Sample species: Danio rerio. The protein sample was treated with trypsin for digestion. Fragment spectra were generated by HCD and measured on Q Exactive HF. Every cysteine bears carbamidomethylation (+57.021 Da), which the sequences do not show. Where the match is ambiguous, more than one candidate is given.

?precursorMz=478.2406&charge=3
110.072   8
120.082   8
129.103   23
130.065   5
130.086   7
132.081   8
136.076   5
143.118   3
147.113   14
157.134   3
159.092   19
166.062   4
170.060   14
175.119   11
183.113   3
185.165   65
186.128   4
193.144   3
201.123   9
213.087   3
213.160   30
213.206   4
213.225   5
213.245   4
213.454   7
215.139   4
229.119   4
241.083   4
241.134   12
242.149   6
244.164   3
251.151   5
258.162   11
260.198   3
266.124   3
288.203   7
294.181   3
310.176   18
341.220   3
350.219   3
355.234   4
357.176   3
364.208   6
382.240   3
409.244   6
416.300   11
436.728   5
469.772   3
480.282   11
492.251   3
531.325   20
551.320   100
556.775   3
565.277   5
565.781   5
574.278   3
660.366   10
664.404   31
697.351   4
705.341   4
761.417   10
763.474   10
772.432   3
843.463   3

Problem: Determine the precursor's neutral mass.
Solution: A neutral mass of 1431.700 Da follows from (m/z − 1.00728) × 3.

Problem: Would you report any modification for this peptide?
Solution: Modified: yes (deamidation on N8).

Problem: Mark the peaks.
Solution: 175.119 y1, 288.203 y2, 416.300 y3, 531.325 y4, 660.366 y5, 761.417 y6, 574.278 y9²⁺, 436.728 y7-NH3²⁺, 565.277 y9-H2O²⁺, 258.162 a2, 159.092 immonium W, 565.781 y9-H2O²⁺ M+1

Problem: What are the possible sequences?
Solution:
  WVEEQTEN(deam)KIR (99%)

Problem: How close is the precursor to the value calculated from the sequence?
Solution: Expected m/z 478.2404; deviation +0.4 ppm.

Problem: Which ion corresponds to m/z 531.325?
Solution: At m/z 531.325 the ion is y4, which denotes the last 4 residues (NKIR), charge 1+.